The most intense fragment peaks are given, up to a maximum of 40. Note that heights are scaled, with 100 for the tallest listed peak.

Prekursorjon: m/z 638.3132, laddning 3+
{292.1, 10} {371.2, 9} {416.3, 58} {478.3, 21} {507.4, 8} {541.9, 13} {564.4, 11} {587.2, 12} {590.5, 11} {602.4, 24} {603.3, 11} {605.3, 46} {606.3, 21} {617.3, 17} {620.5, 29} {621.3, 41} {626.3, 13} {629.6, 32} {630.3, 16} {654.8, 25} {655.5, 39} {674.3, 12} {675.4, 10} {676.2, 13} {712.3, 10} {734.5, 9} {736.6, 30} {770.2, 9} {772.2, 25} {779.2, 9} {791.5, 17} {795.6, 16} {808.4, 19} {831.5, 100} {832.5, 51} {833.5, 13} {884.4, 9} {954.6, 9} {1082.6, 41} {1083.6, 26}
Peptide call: LSAVAYGEYQPVASNDTK (99%)
PTMs: none | Chemical formula: C84H129N21O30 | Explained intensity: 61% | Backbone bonds with an ion: 10 of 17 | Measured neutral mass: 1911.918 Da
Fragment ions:
| m/z | ion |
|---|---|
| 371.2 | b4 |
| 416.3 | y8^2+ |
| 541.9 | b10^2+ |
| 564.4 | y5 |
| 590.5 | b11^2+ |
| 605.3 | b6 |
| 606.3 | b6 isotope |
| 617.3 | y6-18 or y11-18^2+ |
| 626.3 | y11^2+ |
| 654.8 | y12^2+ |
| 734.5 | y7 |
| 736.6 | y13^2+ |
| 772.2 | y14^2+ |
| 791.5 | b8 |
| 831.5 | y8 |
| 832.5 | y8 isotope |
| 884.4 | b17^2+ |
| 954.6 | b9 |
| 1082.6 | b10 |
| 1083.6 | b10 isotope |

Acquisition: Sample conditions: run type: fraction series; organism: Methanosaeta and Candidatus Velamenicoccus archaeovorus (enrichment culture); material: cells; medium: methanogenic medium with limonene as carbon source; fraction: gel slice 10. Enzyme used for proteolysis: trypsin. Instrument and fragmentation method: LTQ Orbitrap Velos, CID. The fragment scans are low resolution (about ±0.5 m/z).